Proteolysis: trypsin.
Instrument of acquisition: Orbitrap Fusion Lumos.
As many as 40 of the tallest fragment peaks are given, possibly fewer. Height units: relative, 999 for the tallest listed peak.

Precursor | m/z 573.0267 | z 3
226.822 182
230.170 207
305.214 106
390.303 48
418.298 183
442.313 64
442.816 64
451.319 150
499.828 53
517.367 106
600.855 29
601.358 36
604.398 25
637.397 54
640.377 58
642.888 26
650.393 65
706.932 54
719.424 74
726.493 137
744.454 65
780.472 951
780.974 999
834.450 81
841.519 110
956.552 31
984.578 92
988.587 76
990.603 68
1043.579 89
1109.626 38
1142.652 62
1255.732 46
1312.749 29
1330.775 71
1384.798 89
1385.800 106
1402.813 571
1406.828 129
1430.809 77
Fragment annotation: 451.319 y1 +K(+304.21); 442.313 y2^2 +K(+304.21); 499.828 y3^2 +D; 600.855 y5^2 +SD; 650.393 y6^2 +V; 418.298 b1 +(+304.21)-L; 517.367 b2 +V; 604.398 b3 +S; 719.424 b4 +D; 834.450 b5 +D; 390.303 a1; 305.214 tag ion; 442.816 y2^2 iso1; 601.358 y5^2 iso1
First choice: (+304.21)-LVSDDK(+304.21)K(+304.21) (confidence 0.99)
Formula: C58[13C]21H136N12[15N]6O22 | Calculated monoisotopic mass: 1716.0603 Da | Precursor error: -1.2 ppm | Bond coverage: 6 of 6 | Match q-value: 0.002 | From protein: Putative acyltransferase ACT14924-like acyltransferase domain-containing protein (AZI86_06685, A0A150WR97) | Location: 370-376 | Organism: Bdellovibrio bacteriovorus | Observed mass: 1716.058 Da | Peptide ends: one end was not made by the enzyme